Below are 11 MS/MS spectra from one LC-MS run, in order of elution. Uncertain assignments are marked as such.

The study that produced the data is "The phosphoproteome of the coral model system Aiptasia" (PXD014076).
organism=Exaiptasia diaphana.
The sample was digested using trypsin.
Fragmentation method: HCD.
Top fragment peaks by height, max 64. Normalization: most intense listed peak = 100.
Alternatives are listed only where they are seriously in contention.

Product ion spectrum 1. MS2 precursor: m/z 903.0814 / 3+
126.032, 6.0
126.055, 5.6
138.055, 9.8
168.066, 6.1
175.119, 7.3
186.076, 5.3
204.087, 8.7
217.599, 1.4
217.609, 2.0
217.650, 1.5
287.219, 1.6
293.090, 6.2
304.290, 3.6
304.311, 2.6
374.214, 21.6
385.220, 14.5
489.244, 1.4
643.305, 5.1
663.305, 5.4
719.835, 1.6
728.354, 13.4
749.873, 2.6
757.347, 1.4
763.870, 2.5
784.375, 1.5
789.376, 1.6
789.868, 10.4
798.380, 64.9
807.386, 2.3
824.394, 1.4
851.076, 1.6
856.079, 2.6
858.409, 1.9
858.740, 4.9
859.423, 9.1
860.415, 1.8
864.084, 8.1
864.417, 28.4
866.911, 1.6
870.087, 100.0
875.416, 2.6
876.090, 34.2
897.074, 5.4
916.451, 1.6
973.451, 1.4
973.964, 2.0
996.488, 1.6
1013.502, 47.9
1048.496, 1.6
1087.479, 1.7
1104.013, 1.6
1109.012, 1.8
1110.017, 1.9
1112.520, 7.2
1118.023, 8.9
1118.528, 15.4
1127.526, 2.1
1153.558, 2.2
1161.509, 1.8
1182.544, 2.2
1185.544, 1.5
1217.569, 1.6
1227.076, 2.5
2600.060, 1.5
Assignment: RLDEENSQNVNRAS(ph)PGPVSSDQAR with an M+1 precursor
P(correct): 0.99
Alternatives: none in contention
Measured neutral mass: 2706.222 Da (M+1 peak)
Order taken from the database: R1-D3, S7-V10, N11-R12, P17-V18, Q22-A23
Peak identities:
126.032, 6.0 <n/a>
126.055, 5.6 <n/a>
138.055, 9.8 <n/a>
168.066, 6.1 <n/a>
175.119, 7.3 <y1>
186.076, 5.3 <n/a>
204.087, 8.7 <n/a>
217.599, 1.4 <n/a>
217.609, 2.0 <n/a>
217.650, 1.5 <n/a>
287.219, 1.6 <n/a>
293.090, 6.2 <n/a>
304.290, 3.6 <n/a>
304.311, 2.6 <n/a>
374.214, 21.6 <y3>
385.220, 14.5 <b3>
489.244, 1.4 <y4>
643.305, 5.1 <b5>
663.305, 5.4 <y6>
719.835, 1.6 <b12-NH3++>
728.354, 13.4 <b12++>
749.873, 2.6 <n/a>
757.347, 1.4 <b6>
763.870, 2.5 <b13++>
784.375, 1.5 <n/a>
789.376, 1.6 <n/a>
789.868, 10.4 <n/a>
798.380, 64.9 <b14-H3PO4++>
807.386, 2.3 <n/a>
824.394, 1.4 <n/a>
851.076, 1.6 <n/a>
856.079, 2.6 <n/a>
858.409, 1.9 <n/a>
858.740, 4.9 <n/a>
859.423, 9.1 <y8>
860.415, 1.8 <n/a>
864.084, 8.1 <n/a>
864.417, 28.4 <n/a>
866.911, 1.6 <n/a>
870.087, 100.0 <precursor-H3PO4+++>
875.416, 2.6 <b16-H3PO4++>
876.090, 34.2 <n/a>
897.074, 5.4 <precursor-NH3+++>
916.451, 1.6 <y9>
973.451, 1.4 <n/a>
973.964, 2.0 <n/a>
996.488, 1.6 <n/a>
1013.502, 47.9 <y10>
1048.496, 1.6 <n/a>
1087.479, 1.7 <n/a>
1104.013, 1.6 <n/a>
1109.012, 1.8 <n/a>
1110.017, 1.9 <n/a>
1112.520, 7.2 <y21-H3PO4++>
1118.023, 8.9 <b21-H3PO4++>
1118.528, 15.4 <b21-H3PO4++ isotope>
1127.526, 2.1 <n/a>
1153.558, 2.2 <y12-H3PO4>
1161.509, 1.8 <y21++>
1182.544, 2.2 <n/a>
1185.544, 1.5 <b10>
1217.569, 1.6 <b23-H3PO4++>
1227.076, 2.5 <n/a>
2600.060, 1.5 <n/a>

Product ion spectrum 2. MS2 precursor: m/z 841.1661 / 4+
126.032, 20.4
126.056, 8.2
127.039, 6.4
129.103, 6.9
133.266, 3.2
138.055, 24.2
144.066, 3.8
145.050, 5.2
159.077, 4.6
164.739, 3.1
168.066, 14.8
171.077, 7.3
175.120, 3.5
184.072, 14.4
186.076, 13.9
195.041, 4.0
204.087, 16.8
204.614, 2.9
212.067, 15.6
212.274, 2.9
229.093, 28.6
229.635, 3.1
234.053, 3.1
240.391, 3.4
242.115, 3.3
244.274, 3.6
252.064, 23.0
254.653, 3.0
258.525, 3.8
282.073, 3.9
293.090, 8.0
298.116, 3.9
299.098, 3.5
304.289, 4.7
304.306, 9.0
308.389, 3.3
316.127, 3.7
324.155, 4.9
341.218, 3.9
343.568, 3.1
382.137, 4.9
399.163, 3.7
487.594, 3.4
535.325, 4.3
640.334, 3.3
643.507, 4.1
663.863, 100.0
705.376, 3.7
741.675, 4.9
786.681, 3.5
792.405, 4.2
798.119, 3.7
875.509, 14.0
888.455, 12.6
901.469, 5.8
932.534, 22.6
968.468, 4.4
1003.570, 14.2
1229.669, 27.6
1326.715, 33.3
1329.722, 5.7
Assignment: NNSTQTGSSQLEGKEPSSTTPPEAGPSRPPPPK with an M+1 precursor
P(correct): 0.90
Alternatives: none in contention
Measured neutral mass: 3360.635 Da (M+1 peak)
Order taken from the database: T4-E12, G13-T20, P22-E23, P26-R28, P31-K33
Peak identities:
126.032, 20.4 <n/a>
126.056, 8.2 <n/a>
127.039, 6.4 <n/a>
129.103, 6.9 <y1-H2O>
133.266, 3.2 <n/a>
138.055, 24.2 <n/a>
144.066, 3.8 <n/a>
145.050, 5.2 <n/a>
159.077, 4.6 <internal TG>
164.739, 3.1 <n/a>
168.066, 14.8 <n/a>
171.077, 7.3 <n/a>
175.120, 3.5 <n/a>
184.072, 14.4 <n/a>
186.076, 13.9 <n/a>
195.041, 4.0 <n/a>
204.087, 16.8 <n/a>
204.614, 2.9 <n/a>
212.067, 15.6 <b2-NH3>
212.274, 2.9 <n/a>
229.093, 28.6 <b2>
229.635, 3.1 <n/a>
234.053, 3.1 <n/a>
240.391, 3.4 <n/a>
242.115, 3.3 <internal GPS>
244.274, 3.6 <n/a>
252.064, 23.0 <n/a>
254.653, 3.0 <n/a>
258.525, 3.8 <n/a>
282.073, 3.9 <n/a>
293.090, 8.0 <n/a>
298.116, 3.9 <b3-H2O>
299.098, 3.5 <b3-NH3>
304.289, 4.7 <n/a>
304.306, 9.0 <n/a>
308.389, 3.3 <n/a>
316.127, 3.7 <b3>
324.155, 4.9 <internal PPE>
341.218, 3.9 <y3>
343.568, 3.1 <n/a>
382.137, 4.9 <n/a>
399.163, 3.7 <b4-H2O>
487.594, 3.4 <n/a>
535.325, 4.3 <y5>
640.334, 3.3 <n/a>
643.507, 4.1 <n/a>
663.863, 100.0 <y13++>
705.376, 3.7 <y21+++>
741.675, 4.9 <n/a>
786.681, 3.5 <n/a>
792.405, 4.2 <n/a>
798.119, 3.7 <n/a>
875.509, 14.0 <y8>
888.455, 12.6 <n/a>
901.469, 5.8 <n/a>
932.534, 22.6 <y9>
968.468, 4.4 <n/a>
1003.570, 14.2 <y10>
1229.669, 27.6 <y12>
1326.715, 33.3 <y13>
1329.722, 5.7 <n/a>

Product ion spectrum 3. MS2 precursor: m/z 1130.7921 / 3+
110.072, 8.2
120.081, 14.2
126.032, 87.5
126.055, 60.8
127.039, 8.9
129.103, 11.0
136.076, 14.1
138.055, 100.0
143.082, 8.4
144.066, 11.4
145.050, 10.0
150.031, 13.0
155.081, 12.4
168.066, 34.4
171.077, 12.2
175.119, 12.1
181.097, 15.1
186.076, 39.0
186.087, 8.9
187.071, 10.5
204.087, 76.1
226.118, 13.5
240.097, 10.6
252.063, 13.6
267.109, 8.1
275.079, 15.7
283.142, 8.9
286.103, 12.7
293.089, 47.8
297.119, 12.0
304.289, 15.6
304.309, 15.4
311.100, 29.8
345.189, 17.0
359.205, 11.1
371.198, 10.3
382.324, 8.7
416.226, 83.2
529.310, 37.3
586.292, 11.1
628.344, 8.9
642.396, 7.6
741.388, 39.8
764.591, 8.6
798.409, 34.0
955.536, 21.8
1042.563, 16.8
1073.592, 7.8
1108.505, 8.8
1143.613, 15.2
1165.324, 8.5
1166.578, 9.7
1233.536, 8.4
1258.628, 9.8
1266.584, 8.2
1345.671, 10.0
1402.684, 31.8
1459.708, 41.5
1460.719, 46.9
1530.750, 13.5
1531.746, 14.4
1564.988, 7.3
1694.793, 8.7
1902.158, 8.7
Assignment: EHENDS(ph)DEEQGQ(deam)AFYAGGSDTSGQQILGPSR
P(correct): 0.30
Alternatives: EHEN(deam)DS(ph)DEEQGQAFYAGGSDTSGQQILGPSR, probability 0.25; EHENDS(ph)DEEQ(deam)GQAFYAGGSDTSGQQILGPSR, probability 0.20; EHENDS(ph)DEEQGQAFYAGGSDTSGQQILGPSR with an M+1 precursor, probability 0.15
The extra dalton could be deamidation or an isotope peak.
Measured neutral mass: 3389.354 Da
Peak identities for the first candidate:
110.072, 8.2 <immonium H>
120.081, 14.2 <immonium F>
126.032, 87.5 <n/a>
126.055, 60.8 <n/a>
127.039, 8.9 <n/a>
129.103, 11.0 <n/a>
136.076, 14.1 <immonium Y>
138.055, 100.0 <n/a>
143.082, 8.4 <n/a>
144.066, 11.4 <n/a>
145.050, 10.0 <n/a>
150.031, 13.0 <n/a>
155.081, 12.4 <n/a>
168.066, 34.4 <n/a>
171.077, 12.2 <n/a>
175.119, 12.1 <y1>
181.097, 15.1 <n/a>
186.076, 39.0 <n/a>
186.087, 8.9 <internal AGG>
187.071, 10.5 <n/a>
204.087, 76.1 <n/a>
226.118, 13.5 <n/a>
240.097, 10.6 <n/a>
252.063, 13.6 <n/a>
267.109, 8.1 <b2>
275.079, 15.7 <n/a>
283.142, 8.9 <n/a>
286.103, 12.7 <n/a>
293.089, 47.8 <n/a>
297.119, 12.0 <n/a>
304.289, 15.6 <n/a>
304.309, 15.4 <n/a>
311.100, 29.8 <n/a>
345.189, 17.0 <n/a>
359.205, 11.1 <y3>
371.198, 10.3 <n/a>
382.324, 8.7 <n/a>
416.226, 83.2 <y4>
529.310, 37.3 <y5>
586.292, 11.1 <n/a>
628.344, 8.9 <n/a>
642.396, 7.6 <y6>
741.388, 39.8 <n/a>
764.591, 8.6 <n/a>
798.409, 34.0 <n/a>
955.536, 21.8 <y9>
1042.563, 16.8 <y10>
1073.592, 7.8 <n/a>
1108.505, 8.8 <n/a>
1143.613, 15.2 <y11>
1165.324, 8.5 <b9>
1166.578, 9.7 <n/a>
1233.536, 8.4 <n/a>
1258.628, 9.8 <y12>
1266.584, 8.2 <n/a>
1345.671, 10.0 <y13>
1402.684, 31.8 <y14>
1459.708, 41.5 <y15>
1460.719, 46.9 <y15 isotope>
1530.750, 13.5 <y16>
1531.746, 14.4 <y16 isotope>
1564.988, 7.3 <n/a>
1694.793, 8.7 <n/a>
1902.158, 8.7 <n/a>

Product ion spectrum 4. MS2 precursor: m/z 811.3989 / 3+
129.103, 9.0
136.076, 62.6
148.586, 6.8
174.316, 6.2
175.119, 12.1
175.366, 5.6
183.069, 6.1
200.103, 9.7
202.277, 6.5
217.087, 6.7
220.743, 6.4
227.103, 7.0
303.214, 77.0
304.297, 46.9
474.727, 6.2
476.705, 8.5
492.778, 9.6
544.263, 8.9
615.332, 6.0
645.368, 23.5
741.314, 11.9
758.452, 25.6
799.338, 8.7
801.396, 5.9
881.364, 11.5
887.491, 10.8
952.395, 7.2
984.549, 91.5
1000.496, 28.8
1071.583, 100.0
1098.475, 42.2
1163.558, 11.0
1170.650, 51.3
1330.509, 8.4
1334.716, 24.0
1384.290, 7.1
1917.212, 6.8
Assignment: GRNS(ph)FVGTAQYVSPELLNDKR with an M+1 precursor
P(correct): 0.95
Alternatives: none in contention
Measured neutral mass: 2431.175 Da (M+1 peak)
Order taken from the database: G1-V6, G7-Q10, L17-D19
Peak identities:
129.103, 9.0 <n/a>
136.076, 62.6 <immonium Y>
148.586, 6.8 <n/a>
174.316, 6.2 <n/a>
175.119, 12.1 <y1>
175.366, 5.6 <n/a>
183.069, 6.1 <n/a>
200.103, 9.7 <internal AQ>
202.277, 6.5 <n/a>
217.087, 6.7 <n/a>
220.743, 6.4 <n/a>
227.103, 7.0 <internal PE>
303.214, 77.0 <y2>
304.297, 46.9 <n/a>
474.727, 6.2 <n/a>
476.705, 8.5 <b9-H2O++>
492.778, 9.6 <y8++>
544.263, 8.9 <b5-H3PO4>
615.332, 6.0 <n/a>
645.368, 23.5 <y5>
741.314, 11.9 <b6>
758.452, 25.6 <y6>
799.338, 8.7 <n/a>
801.396, 5.9 <b8-H3PO4>
881.364, 11.5 <b8-H2O>
887.491, 10.8 <y7>
952.395, 7.2 <n/a>
984.549, 91.5 <y8>
1000.496, 28.8 <b10-H3PO4>
1071.583, 100.0 <y9>
1098.475, 42.2 <b10>
1163.558, 11.0 <b11-H3PO4>
1170.650, 51.3 <y10>
1330.509, 8.4 <n/a>
1334.716, 24.0 <n/a>
1384.290, 7.1 <n/a>
1917.212, 6.8 <n/a>

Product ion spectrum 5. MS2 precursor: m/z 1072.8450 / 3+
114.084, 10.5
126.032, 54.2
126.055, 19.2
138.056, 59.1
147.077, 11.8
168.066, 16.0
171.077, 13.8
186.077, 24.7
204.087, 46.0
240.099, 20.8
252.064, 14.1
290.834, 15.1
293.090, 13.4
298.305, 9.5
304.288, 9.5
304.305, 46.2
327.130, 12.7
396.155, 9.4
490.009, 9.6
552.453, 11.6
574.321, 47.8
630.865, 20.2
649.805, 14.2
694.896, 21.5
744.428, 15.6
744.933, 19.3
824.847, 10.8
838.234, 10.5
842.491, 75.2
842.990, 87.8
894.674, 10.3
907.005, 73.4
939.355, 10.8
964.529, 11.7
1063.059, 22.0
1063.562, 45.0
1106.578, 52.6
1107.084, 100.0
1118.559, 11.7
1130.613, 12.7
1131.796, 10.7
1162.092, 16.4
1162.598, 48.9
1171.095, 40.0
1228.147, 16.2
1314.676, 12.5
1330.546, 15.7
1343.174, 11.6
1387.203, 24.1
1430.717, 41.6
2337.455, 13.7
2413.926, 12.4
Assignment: EQSSGSSLESGS(ph)ADEPVVQLPSPNRPLPGGR with an M+2 precursor
P(correct): 0.80
Alternatives: EQSSGSSLES(ph)GSADEPVVQLPSPNRPLPGGR with an M+2 precursor, probability 0.10
Too few site-determining ions to place the modification firmly.
Measured neutral mass: 3215.513 Da (M+2 peak)
Peak identities for the first candidate:
114.084, 10.5 <n/a>
126.032, 54.2 <n/a>
126.055, 19.2 <n/a>
138.056, 59.1 <n/a>
147.077, 11.8 <n/a>
168.066, 16.0 <n/a>
171.077, 13.8 <n/a>
186.077, 24.7 <n/a>
204.087, 46.0 <n/a>
240.099, 20.8 <b2-H2O>
252.064, 14.1 <n/a>
290.834, 15.1 <n/a>
293.090, 13.4 <n/a>
298.305, 9.5 <n/a>
304.288, 9.5 <n/a>
304.305, 46.2 <n/a>
327.130, 12.7 <b3-H2O>
396.155, 9.4 <n/a>
490.009, 9.6 <n/a>
552.453, 11.6 <n/a>
574.321, 47.8 <y11++>
630.865, 20.2 <y12++>
649.805, 14.2 <n/a>
694.896, 21.5 <y13++>
744.428, 15.6 <y14++>
744.933, 19.3 <y14++ isotope>
824.847, 10.8 <n/a>
838.234, 10.5 <n/a>
842.491, 75.2 <y16++>
842.990, 87.8 <y16++ isotope>
894.674, 10.3 <n/a>
907.005, 73.4 <y17++>
939.355, 10.8 <n/a>
964.529, 11.7 <y18++>
1063.059, 22.0 <y21-H3PO4++>
1063.562, 45.0 <y21-H3PO4++ isotope>
1106.578, 52.6 <y22-H3PO4++>
1107.084, 100.0 <y22-H3PO4++ isotope>
1118.559, 11.7 <n/a>
1130.613, 12.7 <y11-NH3>
1131.796, 10.7 <n/a>
1162.092, 16.4 <n/a>
1162.598, 48.9 <n/a>
1171.095, 40.0 <y23-H3PO4++>
1228.147, 16.2 <n/a>
1314.676, 12.5 <y26-H3PO4++>
1330.546, 15.7 <n/a>
1343.174, 11.6 <y27-H3PO4++>
1387.203, 24.1 <n/a>
1430.717, 41.6 <n/a>
2337.455, 13.7 <n/a>
2413.926, 12.4 <n/a>

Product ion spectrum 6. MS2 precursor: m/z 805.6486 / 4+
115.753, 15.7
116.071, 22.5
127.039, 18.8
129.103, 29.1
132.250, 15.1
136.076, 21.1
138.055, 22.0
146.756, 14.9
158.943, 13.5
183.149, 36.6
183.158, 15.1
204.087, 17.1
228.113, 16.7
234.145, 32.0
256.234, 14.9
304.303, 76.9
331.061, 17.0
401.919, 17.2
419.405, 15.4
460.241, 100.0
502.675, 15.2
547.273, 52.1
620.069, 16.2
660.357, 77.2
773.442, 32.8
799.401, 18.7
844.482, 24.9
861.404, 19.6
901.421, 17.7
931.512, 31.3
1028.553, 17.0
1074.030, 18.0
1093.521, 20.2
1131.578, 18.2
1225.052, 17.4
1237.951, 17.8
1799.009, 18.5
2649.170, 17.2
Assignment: STDEKKPDS(ph)PVDKVIDDPLGASALLSPESK with an M+1 precursor
P(correct): 0.85
Alternatives: none in contention
Measured neutral mass: 3218.565 Da (M+1 peak)
Order taken from the database: S1-D8, S9-A21, P27-E28, S29-K30
Peak identities:
115.753, 15.7 <n/a>
116.071, 22.5 <n/a>
127.039, 18.8 <n/a>
129.103, 29.1 <y1-H2O>
132.250, 15.1 <n/a>
136.076, 21.1 <n/a>
138.055, 22.0 <n/a>
146.756, 14.9 <n/a>
158.943, 13.5 <n/a>
183.149, 36.6 <n/a>
183.158, 15.1 <n/a>
204.087, 17.1 <n/a>
228.113, 16.7 <n/a>
234.145, 32.0 <y2>
256.234, 14.9 <n/a>
304.303, 76.9 <n/a>
331.061, 17.0 <n/a>
401.919, 17.2 <n/a>
419.405, 15.4 <n/a>
460.241, 100.0 <y4>
502.675, 15.2 <n/a>
547.273, 52.1 <y5>
620.069, 16.2 <n/a>
660.357, 77.2 <y6>
773.442, 32.8 <y7>
799.401, 18.7 <n/a>
844.482, 24.9 <y8>
861.404, 19.6 <n/a>
901.421, 17.7 <b8>
931.512, 31.3 <y9>
1028.553, 17.0 <n/a>
1074.030, 18.0 <n/a>
1093.521, 20.2 <n/a>
1131.578, 18.2 <n/a>
1225.052, 17.4 <n/a>
1237.951, 17.8 <n/a>
1799.009, 18.5 <n/a>
2649.170, 17.2 <n/a>

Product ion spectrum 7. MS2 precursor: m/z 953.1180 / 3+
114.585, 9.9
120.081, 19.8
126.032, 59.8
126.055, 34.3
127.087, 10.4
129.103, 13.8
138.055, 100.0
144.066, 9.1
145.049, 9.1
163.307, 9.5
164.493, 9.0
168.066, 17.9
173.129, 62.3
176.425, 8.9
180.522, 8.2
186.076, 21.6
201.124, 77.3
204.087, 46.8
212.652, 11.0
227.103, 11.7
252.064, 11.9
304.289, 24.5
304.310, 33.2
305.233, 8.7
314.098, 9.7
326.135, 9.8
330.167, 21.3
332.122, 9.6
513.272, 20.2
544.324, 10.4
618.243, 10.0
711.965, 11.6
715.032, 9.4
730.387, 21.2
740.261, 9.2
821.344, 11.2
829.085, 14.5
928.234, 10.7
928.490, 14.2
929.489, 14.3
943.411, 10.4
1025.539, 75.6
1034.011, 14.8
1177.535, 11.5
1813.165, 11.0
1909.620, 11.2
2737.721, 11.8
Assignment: SLEVDFPEEFDKVS(ph)QPPTPSGSLNR with an M+2 precursor
P(correct): 0.90
Alternatives: none in contention
Measured neutral mass: 2856.332 Da (M+2 peak)
Order taken from the database: S1-L2, V4-Q15, P17-T18, P19-R25
Peak identities:
114.585, 9.9 <n/a>
120.081, 19.8 <immonium F>
126.032, 59.8 <n/a>
126.055, 34.3 <n/a>
127.087, 10.4 <n/a>
129.103, 13.8 <n/a>
138.055, 100.0 <n/a>
144.066, 9.1 <n/a>
145.049, 9.1 <n/a>
163.307, 9.5 <n/a>
164.493, 9.0 <n/a>
168.066, 17.9 <n/a>
173.129, 62.3 <a2>
176.425, 8.9 <n/a>
180.522, 8.2 <n/a>
186.076, 21.6 <n/a>
201.124, 77.3 <b2>
204.087, 46.8 <n/a>
212.652, 11.0 <n/a>
227.103, 11.7 <n/a>
252.064, 11.9 <n/a>
304.289, 24.5 <n/a>
304.310, 33.2 <n/a>
305.233, 8.7 <n/a>
314.098, 9.7 <n/a>
326.135, 9.8 <n/a>
330.167, 21.3 <b3>
332.122, 9.6 <n/a>
513.272, 20.2 <y10++>
544.324, 10.4 <n/a>
618.243, 10.0 <internal PEEFD>
711.965, 11.6 <n/a>
715.032, 9.4 <n/a>
730.387, 21.2 <y7>
740.261, 9.2 <n/a>
821.344, 11.2 <n/a>
829.085, 14.5 <n/a>
928.234, 10.7 <n/a>
928.490, 14.2 <y9>
929.489, 14.3 <y9 isotope>
943.411, 10.4 <n/a>
1025.539, 75.6 <y10>
1034.011, 14.8 <y19-H3PO4++>
1177.535, 11.5 <n/a>
1813.165, 11.0 <n/a>
1909.620, 11.2 <n/a>
2737.721, 11.8 <n/a>

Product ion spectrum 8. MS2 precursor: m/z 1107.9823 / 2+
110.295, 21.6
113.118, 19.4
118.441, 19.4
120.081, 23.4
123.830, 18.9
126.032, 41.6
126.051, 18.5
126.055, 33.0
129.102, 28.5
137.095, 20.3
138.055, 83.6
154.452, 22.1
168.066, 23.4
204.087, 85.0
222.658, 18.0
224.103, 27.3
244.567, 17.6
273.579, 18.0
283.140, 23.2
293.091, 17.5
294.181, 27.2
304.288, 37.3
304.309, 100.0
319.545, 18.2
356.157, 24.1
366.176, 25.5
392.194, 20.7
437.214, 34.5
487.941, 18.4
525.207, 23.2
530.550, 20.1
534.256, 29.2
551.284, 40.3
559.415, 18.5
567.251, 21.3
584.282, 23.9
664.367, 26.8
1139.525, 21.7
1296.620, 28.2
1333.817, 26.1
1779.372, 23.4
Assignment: ATS(ph)NVFAM(ox)FDQNQIQEFK with an M+1 precursor
P(correct): 0.60
Alternatives: AT(ph)SNVFAM(ox)FDQNQIQEFK with an M+1 precursor, probability 0.25
Too few site-determining ions to place the modification firmly.
Measured neutral mass: 2213.950 Da (M+1 peak)
Peak identities for the first candidate:
110.295, 21.6 <n/a>
113.118, 19.4 <n/a>
118.441, 19.4 <n/a>
120.081, 23.4 <immonium F>
123.830, 18.9 <n/a>
126.032, 41.6 <n/a>
126.051, 18.5 <n/a>
126.055, 33.0 <n/a>
129.102, 28.5 <y1-H2O>
137.095, 20.3 <n/a>
138.055, 83.6 <n/a>
154.452, 22.1 <n/a>
168.066, 23.4 <n/a>
204.087, 85.0 <n/a>
222.658, 18.0 <n/a>
224.103, 27.3 <n/a>
244.567, 17.6 <n/a>
273.579, 18.0 <n/a>
283.140, 23.2 <n/a>
293.091, 17.5 <n/a>
294.181, 27.2 <y2>
304.288, 37.3 <n/a>
304.309, 100.0 <n/a>
319.545, 18.2 <n/a>
356.157, 24.1 <b4-H3PO4>
366.176, 25.5 <n/a>
392.194, 20.7 <n/a>
437.214, 34.5 <n/a>
487.941, 18.4 <n/a>
525.207, 23.2 <n/a>
530.550, 20.1 <n/a>
534.256, 29.2 <y4-NH3>
551.284, 40.3 <y4>
559.415, 18.5 <n/a>
567.251, 21.3 <n/a>
584.282, 23.9 <n/a>
664.367, 26.8 <y5>
1139.525, 21.7 <n/a>
1296.620, 28.2 <y10>
1333.817, 26.1 <n/a>
1779.372, 23.4 <n/a>

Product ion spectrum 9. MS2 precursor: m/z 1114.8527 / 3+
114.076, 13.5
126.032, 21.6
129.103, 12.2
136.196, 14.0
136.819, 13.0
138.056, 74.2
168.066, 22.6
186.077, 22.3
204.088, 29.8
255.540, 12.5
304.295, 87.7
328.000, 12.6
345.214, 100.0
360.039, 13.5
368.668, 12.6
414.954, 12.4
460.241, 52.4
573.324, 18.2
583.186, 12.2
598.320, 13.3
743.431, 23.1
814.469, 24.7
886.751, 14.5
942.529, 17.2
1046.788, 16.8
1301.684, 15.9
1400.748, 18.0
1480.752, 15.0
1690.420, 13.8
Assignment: VLQQEGNMGYDAQNDNYVDMIQAGIIDPTK with an M+2 precursor
P(correct): 0.30
Alternatives: VLQQEGNMGYDAQN(deam)DNYVDMIQAGIIDPTK with an M+1 precursor, probability 0.20; VLQQEGN(deam)MGYDAQNDNYVDMIQAGIIDPTK with an M+1 precursor, probability 0.20; VLQQEGNMGYDAQNDN(deam)YVDMIQAGIIDPTK with an M+1 precursor, probability 0.15
The extra dalton could be deamidation or an isotope peak.
Measured neutral mass: 3341.536 Da (M+2 peak)
Peak identities for the first candidate:
114.076, 13.5 <n/a>
126.032, 21.6 <n/a>
129.103, 12.2 <y1-H2O>
136.196, 14.0 <n/a>
136.819, 13.0 <n/a>
138.056, 74.2 <n/a>
168.066, 22.6 <n/a>
186.077, 22.3 <n/a>
204.088, 29.8 <n/a>
255.540, 12.5 <n/a>
304.295, 87.7 <n/a>
328.000, 12.6 <n/a>
345.214, 100.0 <y3>
360.039, 13.5 <n/a>
368.668, 12.6 <n/a>
414.954, 12.4 <n/a>
460.241, 52.4 <y4>
573.324, 18.2 <y5>
583.186, 12.2 <n/a>
598.320, 13.3 <b5>
743.431, 23.1 <y7>
814.469, 24.7 <y8>
886.751, 14.5 <n/a>
942.529, 17.2 <y9>
1046.788, 16.8 <n/a>
1301.684, 15.9 <y12>
1400.748, 18.0 <y13>
1480.752, 15.0 <n/a>
1690.420, 13.8 <n/a>

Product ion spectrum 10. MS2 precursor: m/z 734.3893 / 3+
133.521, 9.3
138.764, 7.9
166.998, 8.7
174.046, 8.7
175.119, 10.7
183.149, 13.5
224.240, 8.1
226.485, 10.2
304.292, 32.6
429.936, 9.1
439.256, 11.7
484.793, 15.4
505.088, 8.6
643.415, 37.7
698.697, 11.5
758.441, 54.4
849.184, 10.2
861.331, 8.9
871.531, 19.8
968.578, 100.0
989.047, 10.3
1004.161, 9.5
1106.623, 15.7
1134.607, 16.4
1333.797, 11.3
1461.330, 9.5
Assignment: T(ph)PERPKSWGLPLDLLIER with an M+1 precursor
P(correct): 0.60
Alternatives: TPERPKS(ph)WGLPLDLLIER with an M+1 precursor, probability 0.30
Too few site-determining ions to place the modification firmly.
Measured neutral mass: 2200.146 Da (M+1 peak)
Peak identities for the first candidate:
133.521, 9.3 <n/a>
138.764, 7.9 <n/a>
166.998, 8.7 <n/a>
174.046, 8.7 <n/a>
175.119, 10.7 <y1>
183.149, 13.5 <n/a>
224.240, 8.1 <n/a>
226.485, 10.2 <n/a>
304.292, 32.6 <n/a>
429.936, 9.1 <n/a>
439.256, 11.7 <internal LPLD>
484.793, 15.4 <y8++>
505.088, 8.6 <n/a>
643.415, 37.7 <y5>
698.697, 11.5 <n/a>
758.441, 54.4 <y6>
849.184, 10.2 <n/a>
861.331, 8.9 <n/a>
871.531, 19.8 <y7>
968.578, 100.0 <y8>
989.047, 10.3 <n/a>
1004.161, 9.5 <n/a>
1106.623, 15.7 <n/a>
1134.607, 16.4 <b10-H3PO4>
1333.797, 11.3 <n/a>
1461.330, 9.5 <n/a>

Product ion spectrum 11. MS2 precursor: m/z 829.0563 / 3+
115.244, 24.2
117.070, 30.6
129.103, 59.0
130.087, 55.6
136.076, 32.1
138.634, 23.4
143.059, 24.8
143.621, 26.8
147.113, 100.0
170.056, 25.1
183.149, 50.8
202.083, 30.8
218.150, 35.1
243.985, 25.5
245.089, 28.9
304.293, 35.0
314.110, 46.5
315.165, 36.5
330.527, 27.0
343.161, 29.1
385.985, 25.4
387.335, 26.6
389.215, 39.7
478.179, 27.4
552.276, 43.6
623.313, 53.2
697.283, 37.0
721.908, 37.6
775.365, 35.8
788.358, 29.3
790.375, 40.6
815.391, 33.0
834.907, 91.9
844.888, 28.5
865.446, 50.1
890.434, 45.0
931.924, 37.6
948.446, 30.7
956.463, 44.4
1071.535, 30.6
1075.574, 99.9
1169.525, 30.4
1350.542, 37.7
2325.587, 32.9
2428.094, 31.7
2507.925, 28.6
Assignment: SGGS(ph)LEDQVIQTN(deam)PILEAYGNAK
P(correct): 0.25
Alternatives: SGGS(ph)LEDQVIQ(deam)TNPILEAYGNAK, probability 0.25; SGGS(ph)LEDQ(deam)VIQTNPILEAYGNAK, probability 0.15; SGGS(ph)LEDQVIQTNPILEAYGNAK with an M+1 precursor, probability 0.10
The extra dalton could be deamidation or an isotope peak.
Measured neutral mass: 2484.147 Da
Peak identities for the first candidate:
115.244, 24.2 <n/a>
117.070, 30.6 <n/a>
129.103, 59.0 <y1-H2O>
130.087, 55.6 <y1-NH3>
136.076, 32.1 <immonium Y>
138.634, 23.4 <n/a>
143.059, 24.8 <n/a>
143.621, 26.8 <n/a>
147.113, 100.0 <y1>
170.056, 25.1 <n/a>
183.149, 50.8 <n/a>
202.083, 30.8 <b3>
218.150, 35.1 <y2>
243.985, 25.5 <n/a>
245.089, 28.9 <n/a>
304.293, 35.0 <n/a>
314.110, 46.5 <n/a>
315.165, 36.5 <y3-NH3>
330.527, 27.0 <n/a>
343.161, 29.1 <internal DQV>
385.985, 25.4 <n/a>
387.335, 26.6 <n/a>
389.215, 39.7 <y4>
478.179, 27.4 <n/a>
552.276, 43.6 <y5>
623.313, 53.2 <y6>
697.283, 37.0 <n/a>
721.908, 37.6 <n/a>
775.365, 35.8 <n/a>
788.358, 29.3 <n/a>
790.375, 40.6 <n/a>
815.391, 33.0 <n/a>
834.907, 91.9 <n/a>
844.888, 28.5 <n/a>
865.446, 50.1 <y8>
890.434, 45.0 <n/a>
931.924, 37.6 <n/a>
948.446, 30.7 <n/a>
956.463, 44.4 <n/a>
1071.535, 30.6 <n/a>
1075.574, 99.9 <y10>
1169.525, 30.4 <n/a>
1350.542, 37.7 <n/a>
2325.587, 32.9 <n/a>
2428.094, 31.7 <n/a>
2507.925, 28.6 <n/a>